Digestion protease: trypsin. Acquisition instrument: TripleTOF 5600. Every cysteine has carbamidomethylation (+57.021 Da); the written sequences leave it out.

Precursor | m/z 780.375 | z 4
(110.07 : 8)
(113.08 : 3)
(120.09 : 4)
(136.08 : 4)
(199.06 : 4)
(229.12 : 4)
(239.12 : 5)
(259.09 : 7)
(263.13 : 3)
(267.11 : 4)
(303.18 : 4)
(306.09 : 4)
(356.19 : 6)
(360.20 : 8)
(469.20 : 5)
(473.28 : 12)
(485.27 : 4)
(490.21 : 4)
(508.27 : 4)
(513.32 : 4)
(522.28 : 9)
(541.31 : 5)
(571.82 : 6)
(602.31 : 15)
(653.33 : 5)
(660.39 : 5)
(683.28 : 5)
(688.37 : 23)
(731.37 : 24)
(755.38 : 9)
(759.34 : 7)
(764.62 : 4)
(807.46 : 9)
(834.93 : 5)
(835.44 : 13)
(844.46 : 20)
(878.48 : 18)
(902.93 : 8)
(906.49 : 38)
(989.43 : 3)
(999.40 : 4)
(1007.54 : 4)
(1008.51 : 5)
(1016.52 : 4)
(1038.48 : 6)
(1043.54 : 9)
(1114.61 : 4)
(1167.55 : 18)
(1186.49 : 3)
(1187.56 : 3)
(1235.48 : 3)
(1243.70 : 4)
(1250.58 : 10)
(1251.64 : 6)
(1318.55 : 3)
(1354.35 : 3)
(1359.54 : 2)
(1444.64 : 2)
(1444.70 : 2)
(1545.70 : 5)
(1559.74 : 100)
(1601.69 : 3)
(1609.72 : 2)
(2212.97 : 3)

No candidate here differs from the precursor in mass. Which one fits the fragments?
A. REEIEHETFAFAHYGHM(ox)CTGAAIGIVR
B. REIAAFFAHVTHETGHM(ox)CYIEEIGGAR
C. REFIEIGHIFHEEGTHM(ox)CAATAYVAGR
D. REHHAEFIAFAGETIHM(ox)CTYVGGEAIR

The answer is REIAAFFAHVTHETGHM(ox)CYIEEIGGAR, option B.

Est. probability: 90%
Interpreted peaks:
110.07 → imm. H
136.08 → imm. Y
229.12 → y2-NH3
239.12 → internal-TH
259.09 → internal-EE
267.11 → internal-HE
303.18 → y3
360.20 → y4
473.28 → y5
522.28 → b9(2+)
541.31 → b5
688.37 → b6
731.37 → y7
755.38 → b13(2+)
807.46 → a7
835.44 → b7
844.46 → y8
906.49 → b8
1038.48 → y18(2+)
1043.54 → b9
1167.55 → y10
1250.58 → b21-NH3(2+)
1559.74 → p(2+)
1609.72 → y14
2212.97 → y19